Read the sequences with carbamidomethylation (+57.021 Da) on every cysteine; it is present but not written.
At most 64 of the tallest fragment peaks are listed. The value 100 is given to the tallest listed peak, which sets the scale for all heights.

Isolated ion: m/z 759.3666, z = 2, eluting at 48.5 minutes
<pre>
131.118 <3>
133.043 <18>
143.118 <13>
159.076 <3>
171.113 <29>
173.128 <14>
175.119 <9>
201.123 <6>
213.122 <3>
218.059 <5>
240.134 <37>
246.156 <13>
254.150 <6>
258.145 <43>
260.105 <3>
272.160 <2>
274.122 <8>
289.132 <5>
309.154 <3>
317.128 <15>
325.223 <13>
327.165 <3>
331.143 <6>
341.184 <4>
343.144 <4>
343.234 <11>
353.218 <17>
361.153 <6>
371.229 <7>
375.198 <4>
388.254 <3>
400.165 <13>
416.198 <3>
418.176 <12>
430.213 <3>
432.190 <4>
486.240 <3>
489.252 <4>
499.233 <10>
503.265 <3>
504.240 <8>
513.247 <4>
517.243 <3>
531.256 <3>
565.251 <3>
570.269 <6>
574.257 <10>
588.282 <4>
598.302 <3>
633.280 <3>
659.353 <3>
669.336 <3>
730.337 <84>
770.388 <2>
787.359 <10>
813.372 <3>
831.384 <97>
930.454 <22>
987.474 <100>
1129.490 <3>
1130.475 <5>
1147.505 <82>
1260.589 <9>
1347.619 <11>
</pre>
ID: VASLCGVTPEEEAR [very high]
Modifications: only the fixed ones; Molecular formula: C62H104N18O24S; Theoretical neutral mass: 1516.7192 Da; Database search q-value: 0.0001; From protein: Elongation factor 1-gamma (GL50803_0012102, A8BFR0); Protein's organism: Giardia intestinalis; Observed mass: 1516.719 Da
Annotated peaks: 133.04 Imm-C(cam), 143.12 a2, 159.08 int(AS), 171.11 b2, 173.13 int(SL-CO), 175.12 y1, 201.12 int(SL), 218.06 int(CG), 240.13 b3-H2O, 246.16 y2, 254.15 int(ASL-H2O), 258.15 b3, 272.16 int(ASL), 274.12 int(LC), 317.13 int(CGV), 331.14 int(LCG), 343.14 int(SLC-H2O), 343.23 a4, 353.22 b4-H2O, 361.15 int(SLC), 371.23 b4, 375.20 y3, 416.20 y7++, 418.18 int(SLCG), 430.21 int(LCGV), 432.19 int(ASLC), 503.27 a5, 504.24 y4, 513.25 b5-H2O, 531.26 b5, 565.25 y10-H2O++, 570.27 b6-H2O, 574.26 y10++, 588.28 b6, 633.28 y5, 669.34 b7-H2O, 730.34 y6, 770.39 b8-H2O, 813.37 y7-H2O, 831.38 y7, 930.45 y8, 987.47 y9, 1129.49 y10-H2O, 1130.48 y10-NH3, 1147.51 y10, 1260.59 y11, 1347.62 y12

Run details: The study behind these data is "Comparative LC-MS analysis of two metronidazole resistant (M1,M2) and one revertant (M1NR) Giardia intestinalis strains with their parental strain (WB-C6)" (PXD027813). The sample was sourced from Giardia lamblia ATCC 50803. The sample: material: trophozoite cells; medium: TYI-S-33; strain: WB-C6; genotype: parental, metronidazole sensitive. Peptides were produced with trypsin as the protease. Instrument: Q Exactive Plus; fragmentation: HCD.